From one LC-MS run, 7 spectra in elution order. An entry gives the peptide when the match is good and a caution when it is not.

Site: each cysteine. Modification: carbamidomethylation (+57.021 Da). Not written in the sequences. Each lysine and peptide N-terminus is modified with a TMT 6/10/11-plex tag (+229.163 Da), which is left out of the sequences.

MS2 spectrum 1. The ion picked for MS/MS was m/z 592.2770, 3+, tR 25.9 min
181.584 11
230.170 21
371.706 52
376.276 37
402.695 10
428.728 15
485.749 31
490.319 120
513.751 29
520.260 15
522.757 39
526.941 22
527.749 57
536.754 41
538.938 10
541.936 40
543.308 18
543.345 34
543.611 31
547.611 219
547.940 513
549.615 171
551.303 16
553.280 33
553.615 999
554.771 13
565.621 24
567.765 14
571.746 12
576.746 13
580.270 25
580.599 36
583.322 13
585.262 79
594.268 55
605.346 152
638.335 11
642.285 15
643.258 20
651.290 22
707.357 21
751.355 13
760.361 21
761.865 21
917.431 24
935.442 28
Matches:
* YGTSS[Phospho]NNHDNK | 0.98
Bonds covered: 8 of 10; Protein: Putative amino acid transporter AAT1 (AAT1, C6KTD0); Order taken from the database: Y1-T3
Fragment annotation: 605.35 is y3, 490.32 is y2, 594.27 is b9-H3PO4 2+, 371.71 is y4 2+, 536.75 is b8-H3PO4 2+, 376.28 is y1, 485.75 is y6 2+, 935.44 is b7-H3PO4, 651.29 is b10-H3PO4 2+, 707.36 is b5-H3PO4, 230.17 is tag ion, 643.26 is b9 2+, 551.30 is b3, 520.26 is y7-H3PO4 2+, 428.73 is y5 2+, 638.34 is b4

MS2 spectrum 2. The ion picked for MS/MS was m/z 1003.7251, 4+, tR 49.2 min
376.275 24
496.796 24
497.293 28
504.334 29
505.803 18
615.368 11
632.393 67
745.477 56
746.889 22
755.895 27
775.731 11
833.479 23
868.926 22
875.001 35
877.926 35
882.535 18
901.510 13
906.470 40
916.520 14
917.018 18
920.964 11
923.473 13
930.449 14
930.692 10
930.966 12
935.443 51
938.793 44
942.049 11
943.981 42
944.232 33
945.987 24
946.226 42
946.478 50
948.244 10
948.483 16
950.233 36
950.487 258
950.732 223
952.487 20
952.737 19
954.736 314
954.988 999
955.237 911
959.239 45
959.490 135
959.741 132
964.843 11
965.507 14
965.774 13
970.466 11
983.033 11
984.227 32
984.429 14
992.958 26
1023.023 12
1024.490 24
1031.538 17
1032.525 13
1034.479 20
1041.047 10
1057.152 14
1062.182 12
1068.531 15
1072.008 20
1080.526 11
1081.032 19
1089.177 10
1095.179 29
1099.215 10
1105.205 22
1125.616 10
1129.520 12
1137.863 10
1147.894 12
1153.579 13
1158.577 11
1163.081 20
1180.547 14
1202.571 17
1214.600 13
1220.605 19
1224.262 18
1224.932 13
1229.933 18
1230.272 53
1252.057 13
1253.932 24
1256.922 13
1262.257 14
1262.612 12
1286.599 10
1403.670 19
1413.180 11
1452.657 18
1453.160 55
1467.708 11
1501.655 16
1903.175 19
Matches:
* NYNSNKKET[Phospho]T[Phospho]DDEDEQQDQHLQQK | 0.50
* NYNS[Phospho]NKKETT[Phospho]DDEDEQQDQHLQQK | 0.25
* NY[Phospho]NS[Phospho]NKKETTDDEDEQQDQHLQQK | 0.05
Positional isomers that this scan does not fully resolve.
Fragment annotation (best match): 632.39 is y3, 745.48 is y4, 1453.16 is b18-H3PO4 2+ 13C, 935.44 is y13 2+, 877.93 is y12 2+, 875.00 is b9-H3PO4 2+, 504.33 is y2, 755.90 is y10 2+, 992.96 is y14 2+, 376.28 is y1, 833.48 is b8 2+, 868.93 is y12-H2O 2+, 746.89 is y10-H2O 2+, 1034.48 is y15-H3PO4 2+, 1072.01 is b11 2+, 1081.03 is b12-H3PO4 2+ 13C, 505.80 is y6 2+, 1452.66 is b18-H3PO4 2+, 882.54 is y5, 1202.57 is b14-H3PO4 2+, 1501.66 is b18 2+, 965.51 is b10-H3PO4 2+, 1023.02 is b11-H3PO4 2+, 1129.52 is b12 2+, 615.37 is y3-NH3, 1080.53 is b12-H3PO4 2+, 1125.62 is y7

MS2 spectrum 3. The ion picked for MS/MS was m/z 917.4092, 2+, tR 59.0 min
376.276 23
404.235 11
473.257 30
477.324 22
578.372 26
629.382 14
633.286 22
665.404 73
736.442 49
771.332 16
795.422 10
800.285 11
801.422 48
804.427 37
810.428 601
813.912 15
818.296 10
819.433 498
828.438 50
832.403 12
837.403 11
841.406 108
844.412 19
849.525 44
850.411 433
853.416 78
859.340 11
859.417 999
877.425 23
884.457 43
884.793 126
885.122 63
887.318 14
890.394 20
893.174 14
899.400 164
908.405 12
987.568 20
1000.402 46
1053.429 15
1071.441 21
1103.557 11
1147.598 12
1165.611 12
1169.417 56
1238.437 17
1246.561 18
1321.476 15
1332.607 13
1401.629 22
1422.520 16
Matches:
* SSS[Phospho]CSS[Phospho]LASTTK | 0.80
* SSS[Phospho]CS[Phospho]SLASTTK | 0.05
Positional isomers that this scan does not fully resolve.
Protein: Plasmodium RESA N-terminal domain-containing protein (PF3D7_0401800, Q8I207)
Fragment annotation (best match): 665.40 is y4, 1169.42 is b8, 736.44 is y5, 1000.40 is b7-H3PO4, 849.53 is y6, 473.26 is b3-H3PO4, 578.37 is y3, 376.28 is y1, 477.32 is y2, 633.29 is b4-H3PO4, 1071.44 is b8-H3PO4, 1246.56 is y9-NH3, 1238.44 is b9-H2O, 887.32 is b6-H3PO4, 1332.61 is y10-H3PO4, 1165.61 is y9-H3PO4, 908.41 is p-H2O 2+, 800.29 is b5-H2O, 1103.56 is y8, 404.24 is b2, 818.30 is b5

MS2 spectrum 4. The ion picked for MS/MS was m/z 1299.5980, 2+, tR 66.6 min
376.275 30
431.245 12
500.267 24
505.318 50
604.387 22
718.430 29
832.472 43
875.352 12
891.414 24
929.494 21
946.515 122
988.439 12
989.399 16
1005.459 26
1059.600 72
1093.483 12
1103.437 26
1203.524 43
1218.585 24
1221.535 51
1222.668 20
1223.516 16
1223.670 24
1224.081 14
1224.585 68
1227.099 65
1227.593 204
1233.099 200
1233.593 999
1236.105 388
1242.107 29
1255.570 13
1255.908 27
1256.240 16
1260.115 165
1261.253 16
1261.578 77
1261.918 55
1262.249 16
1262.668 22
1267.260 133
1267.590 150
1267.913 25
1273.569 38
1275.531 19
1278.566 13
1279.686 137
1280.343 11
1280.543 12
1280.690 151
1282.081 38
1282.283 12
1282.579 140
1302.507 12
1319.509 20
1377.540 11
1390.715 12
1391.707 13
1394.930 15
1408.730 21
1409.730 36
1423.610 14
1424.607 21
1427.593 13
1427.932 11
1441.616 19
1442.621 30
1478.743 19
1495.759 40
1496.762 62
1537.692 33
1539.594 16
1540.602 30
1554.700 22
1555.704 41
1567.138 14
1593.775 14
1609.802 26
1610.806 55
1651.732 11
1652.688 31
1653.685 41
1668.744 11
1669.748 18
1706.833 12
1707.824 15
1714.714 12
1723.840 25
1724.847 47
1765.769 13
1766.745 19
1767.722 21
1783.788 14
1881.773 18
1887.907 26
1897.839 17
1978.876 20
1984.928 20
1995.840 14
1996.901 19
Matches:
* NSS[Phospho]NYNNSEGYINNNVEK | 0.95
Bonds covered: 14 of 17; Protein: Basal complex protein BCP1 (PF3D7_1436200, Q8ILA2); Order taken from the database: N1-S2, S3-Y5
Fragment annotation: 1280.69 is y9 13C, 1279.69 is y9, 946.52 is y6, 1059.60 is y7, 1496.76 is y11 13C, 1221.54 is b9-H3PO4, 505.32 is y2, 1724.85 is y13 13C, 832.47 is y5, 1653.69 is b12 13C, 1495.76 is y11, 1409.73 is y10 13C, 1652.69 is b12, 376.28 is y1, 1540.60 is b11 13C, 1442.62 is b11-H3PO4 13C, 718.43 is y4, 1103.44 is b7, 1005.46 is b7-H3PO4, 1609.80 is y12, 1723.84 is y13, 500.27 is b3-H3PO4, 891.41 is b6-H3PO4, 1223.67 is y8 13C, 604.39 is y3, 1554.70 is b12-H3PO4, 1262.67 is y9-NH3, 1408.73 is y10, 929.49 is y6-NH3, 1319.51 is b9, 1222.67 is y8, 1478.74 is y11-NH3, 1441.62 is b11-H3PO4, 1669.75 is b13-H3PO4 13C, 1539.59 is b11, 989.40 is b6, 1707.82 is y13-NH3 13C, 1278.57 is b10-H3PO4, 1391.71 is y10-NH3, 431.25 is b2, 875.35 is b5, 1706.83 is y13-NH3, 1390.72 is y10-H2O, 1668.74 is b13-H3PO4

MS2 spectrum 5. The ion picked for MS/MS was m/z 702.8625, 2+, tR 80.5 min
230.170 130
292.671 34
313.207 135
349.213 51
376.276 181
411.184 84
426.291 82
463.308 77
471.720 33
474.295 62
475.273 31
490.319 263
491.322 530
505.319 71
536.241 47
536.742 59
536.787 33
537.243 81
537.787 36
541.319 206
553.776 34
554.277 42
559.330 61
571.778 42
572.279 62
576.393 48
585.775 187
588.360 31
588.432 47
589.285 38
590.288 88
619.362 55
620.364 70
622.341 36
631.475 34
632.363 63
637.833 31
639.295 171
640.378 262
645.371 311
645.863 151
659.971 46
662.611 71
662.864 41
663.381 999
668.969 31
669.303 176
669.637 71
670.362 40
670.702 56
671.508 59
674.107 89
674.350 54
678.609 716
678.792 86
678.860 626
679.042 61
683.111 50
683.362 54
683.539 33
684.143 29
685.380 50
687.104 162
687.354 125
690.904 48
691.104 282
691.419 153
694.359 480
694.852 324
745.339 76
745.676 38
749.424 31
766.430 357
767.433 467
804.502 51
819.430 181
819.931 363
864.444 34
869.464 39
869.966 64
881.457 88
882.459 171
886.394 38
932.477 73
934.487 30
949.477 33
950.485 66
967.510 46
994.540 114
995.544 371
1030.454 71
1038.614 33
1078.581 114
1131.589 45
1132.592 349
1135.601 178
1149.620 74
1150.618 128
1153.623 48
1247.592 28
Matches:
* T[Phospho]LDFNEK | 0.90
Bonds covered: 6 of 6; Protein: AP2 domain transcription factor, putative (PF3D7_1107800, Q8IIS4); Order taken from the database: none
Fragment annotation: 766.43 is y4, 541.32 is b3-H3PO4, 376.28 is y1, 639.30 is b3, 230.17 is tag ion, 994.54 is y6, 881.46 is y5, 411.18 is b1, 426.29 is b2-H3PO4, 505.32 is y2, 619.36 is y3

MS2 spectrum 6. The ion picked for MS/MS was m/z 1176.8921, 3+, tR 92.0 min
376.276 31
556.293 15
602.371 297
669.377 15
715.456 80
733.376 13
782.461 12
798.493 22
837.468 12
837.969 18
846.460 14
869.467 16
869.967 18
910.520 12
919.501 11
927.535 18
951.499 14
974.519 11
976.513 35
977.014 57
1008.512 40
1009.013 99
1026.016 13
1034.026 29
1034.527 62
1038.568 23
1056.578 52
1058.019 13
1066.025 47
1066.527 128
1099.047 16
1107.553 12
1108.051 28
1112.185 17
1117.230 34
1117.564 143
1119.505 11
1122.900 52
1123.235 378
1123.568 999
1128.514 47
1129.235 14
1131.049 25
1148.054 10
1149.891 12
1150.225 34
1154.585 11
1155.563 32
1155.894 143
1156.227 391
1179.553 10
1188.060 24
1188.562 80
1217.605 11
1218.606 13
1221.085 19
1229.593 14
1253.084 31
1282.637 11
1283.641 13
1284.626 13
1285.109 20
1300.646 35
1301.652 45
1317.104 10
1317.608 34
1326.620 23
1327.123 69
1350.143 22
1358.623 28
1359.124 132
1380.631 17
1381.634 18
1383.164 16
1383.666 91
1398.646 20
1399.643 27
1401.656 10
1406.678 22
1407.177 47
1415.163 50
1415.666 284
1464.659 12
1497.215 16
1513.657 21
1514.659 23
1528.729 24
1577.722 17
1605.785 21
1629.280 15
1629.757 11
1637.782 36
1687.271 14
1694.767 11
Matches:
* M[Oxidation]NEIIQNEYKYDDEDEET[Phospho]IPEK | 0.99
Bonds covered: 12 of 21; Protein: Pantothenate transporter (PF3D7_0206200, O96156); Order taken from the database: M1-I4, N7-E8, Y9-K10, Y11-D12, E14-D15, P20-E21
Fragment annotation: 602.37 is y3, 1415.67 is y10-H3PO4, 715.46 is y4, 1056.58 is y7-H3PO4, 1415.16 is b19-H3PO4 2+, 1066.03 is b13 2+, 1301.65 is y9-H3PO4 13C, 1008.51 is b12 2+, 1300.65 is y9-H3PO4, 1155.56 is p-CH4SO 3+, 376.28 is y1, 1358.62 is b18-H3PO4 2+, 1108.05 is y14-H3PO4 2+ 13C, 1188.06 is b15 2+, 1514.66 is y10 13C, 798.49 is y5-H3PO4, 1513.66 is y10, 927.54 is y6-H3PO4, 869.97 is b10 2+ 13C, 869.47 is b10 2+, 556.29 is b3-CH4SO, 669.38 is b4-CH4SO, 846.46 is b5, 733.38 is b4, 1026.02 is y13-H3PO4 2+, 1218.61 is b8 13C, 782.46 is b5-CH4SO, 1107.55 is y14-H3PO4 2+, 910.52 is b6-CH4SO, 1217.61 is b8, 974.52 is b6, 1179.55 is b15-NH3 2+, 1317.10 is b17 2+

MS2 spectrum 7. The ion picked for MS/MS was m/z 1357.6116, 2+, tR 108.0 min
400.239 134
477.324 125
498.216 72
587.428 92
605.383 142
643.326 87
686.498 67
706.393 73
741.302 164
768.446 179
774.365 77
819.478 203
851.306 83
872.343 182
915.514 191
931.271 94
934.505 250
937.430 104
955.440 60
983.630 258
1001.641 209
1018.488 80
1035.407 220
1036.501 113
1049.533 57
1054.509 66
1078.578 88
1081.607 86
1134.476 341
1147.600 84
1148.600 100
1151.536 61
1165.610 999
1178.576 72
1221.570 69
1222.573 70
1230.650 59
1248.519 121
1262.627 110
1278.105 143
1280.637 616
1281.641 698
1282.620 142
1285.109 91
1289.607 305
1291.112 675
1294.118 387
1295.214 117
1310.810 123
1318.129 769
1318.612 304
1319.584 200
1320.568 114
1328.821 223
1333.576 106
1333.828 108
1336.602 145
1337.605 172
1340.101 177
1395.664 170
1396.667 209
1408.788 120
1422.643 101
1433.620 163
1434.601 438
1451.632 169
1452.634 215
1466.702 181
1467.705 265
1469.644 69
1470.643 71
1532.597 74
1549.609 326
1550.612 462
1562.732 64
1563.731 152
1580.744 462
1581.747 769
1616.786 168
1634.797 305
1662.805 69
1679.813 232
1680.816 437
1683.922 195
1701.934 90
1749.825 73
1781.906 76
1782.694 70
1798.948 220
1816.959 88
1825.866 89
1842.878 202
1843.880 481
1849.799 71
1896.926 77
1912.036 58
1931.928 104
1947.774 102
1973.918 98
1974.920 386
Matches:
* S[Phospho]TNEMYVNADDSYFYQTK | 0.70
* ST[Phospho]NEMYVNADDSYFYQTK | 0.30
Positional isomers that this scan does not fully resolve.
Protein: Protein CINCH (PF3D7_0407800, Q9U0K8)
Fragment annotation (best match): 1165.61 is y7, 1581.75 is y11 13C, 1281.64 is y8 13C, 1280.64 is y8, 1550.61 is b11 13C, 1580.74 is y11, 1680.82 is y12 13C, 1134.48 is b7, 1549.61 is b11, 1467.71 is y10 13C, 1679.81 is y12, 1035.41 is b6, 1452.63 is b11-H3PO4 13C, 1396.67 is y9 13C, 1842.88 is y13, 915.51 is y5, 872.34 is b5, 1466.70 is y10, 768.45 is y4, 1337.61 is b10-H3PO4 13C, 1395.66 is y9, 1451.63 is b11-H3PO4, 741.30 is b4, 1563.73 is y11-NH3, 1336.60 is b10-H3PO4, 605.38 is y3, 400.24 is b2-H3PO4, 477.32 is y2, 1248.52 is b8, 1036.50 is b7-H3PO4, 1262.63 is y8-H2O, 937.43 is b6-H3PO4, 1148.60 is y7-H2O 13C, 1973.92 is y14, 1825.87 is y13-NH3, 1078.58 is y6, 643.33 is b4-H3PO4, 1147.60 is y7-H2O, 774.37 is b5-H3PO4, 498.22 is b2, 1782.69 is b13-NH3, 1222.57 is b9-H3PO4 13C, 1221.57 is b9-H3PO4, 1562.73 is y11-H2O

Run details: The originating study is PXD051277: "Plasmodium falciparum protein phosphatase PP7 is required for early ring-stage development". Source species: Plasmodium falciparum 3D7. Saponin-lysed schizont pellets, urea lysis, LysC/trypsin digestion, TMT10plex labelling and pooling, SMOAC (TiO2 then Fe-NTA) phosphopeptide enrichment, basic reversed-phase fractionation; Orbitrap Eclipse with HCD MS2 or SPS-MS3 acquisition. Experimental condition: strain: 3D7 DiCre PP7-HA:loxP; material: schizonts (saponin-lysed parasite pellet); medium: RPMI 1640 with Albumax II in human erythrocytes; extract: SMOAC phosphopeptide enrichment, basic reversed-phase fractionation; tmt channels: vehicle (DMSO) vs rapamycin-induced PP7 disruption, 5 each; fraction: fraction 4. The protease used was trypsin. Measured on Orbitrap Eclipse (CID).